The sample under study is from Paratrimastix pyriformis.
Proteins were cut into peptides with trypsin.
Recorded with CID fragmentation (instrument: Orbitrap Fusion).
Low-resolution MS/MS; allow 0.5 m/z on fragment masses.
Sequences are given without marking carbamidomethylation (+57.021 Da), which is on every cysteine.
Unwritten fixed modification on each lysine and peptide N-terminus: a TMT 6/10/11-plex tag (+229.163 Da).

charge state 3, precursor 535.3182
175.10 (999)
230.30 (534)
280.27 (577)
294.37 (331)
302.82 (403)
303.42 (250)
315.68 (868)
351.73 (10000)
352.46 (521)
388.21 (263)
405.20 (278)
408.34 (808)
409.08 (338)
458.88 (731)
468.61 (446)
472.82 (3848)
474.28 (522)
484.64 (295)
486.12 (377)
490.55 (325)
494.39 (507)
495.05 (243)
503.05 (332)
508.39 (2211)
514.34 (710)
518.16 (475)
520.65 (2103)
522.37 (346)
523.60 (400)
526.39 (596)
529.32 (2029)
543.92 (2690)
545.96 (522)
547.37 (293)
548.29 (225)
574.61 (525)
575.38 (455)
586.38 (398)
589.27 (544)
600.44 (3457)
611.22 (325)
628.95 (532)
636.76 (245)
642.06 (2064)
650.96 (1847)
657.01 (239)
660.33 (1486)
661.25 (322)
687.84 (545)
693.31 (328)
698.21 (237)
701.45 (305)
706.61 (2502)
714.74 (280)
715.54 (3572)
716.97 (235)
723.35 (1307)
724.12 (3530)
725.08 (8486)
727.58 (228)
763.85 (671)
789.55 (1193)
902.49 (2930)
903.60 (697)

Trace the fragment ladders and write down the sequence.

The uncharged mass of the precursor at m/z 535.3182 (3+) is 1602.933 Da.

From a start of water plus a proton (19.018), the y ions read from the C-terminal end:
y1 175.10: +156.08 = R
y3 405.20: +230.10 = a gap that fits D + D, or E + T, or M + V (order open)
y4 518.16: +112.96 = L/I
y5 589.27: +71.11 = A
y6 660.33: +71.06 = A
y7 789.55: +129.22 = E
y8 902.49: +112.94 = L/I
MH+ minus the last y ion: 701.45 = a gap that fits D + K(+229.16), after taking off the terminal +229.16 (order open)

Putting the steps together: [701.45 Da]LEAAL[230.10 Da]R. This is not a full sequence. L stands for leucine or isoleucine, which have the same mass.

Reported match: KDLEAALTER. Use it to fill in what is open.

Gap 701.45 -> [TMT6plex]-K[TMT6plex]D (701.448)
Gap 230.10 -> TE (230.090)
The peptide's calculated mass is 1602.935 Da.

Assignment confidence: 99%
Annotation: 175.10 (y1); 351.73 (b2(2+)); 405.20 (y3); 408.34 (b3(2+)); 472.82 (b4(2+)); 508.39 (b5(2+)); 518.16 (y4); 529.32 (parent-18(3+)); 543.92 (b6(2+)); 589.27 (y5); 600.44 (b7(2+)); 642.06 (b8-18(2+)); 650.96 (b8(2+)); 660.33 (y6); 661.25 (y6 M+1); 706.61 (b9-18(2+)); 715.54 (b9(2+)); 789.55 (y7); 902.49 (y8); 903.60 (y8 M+1)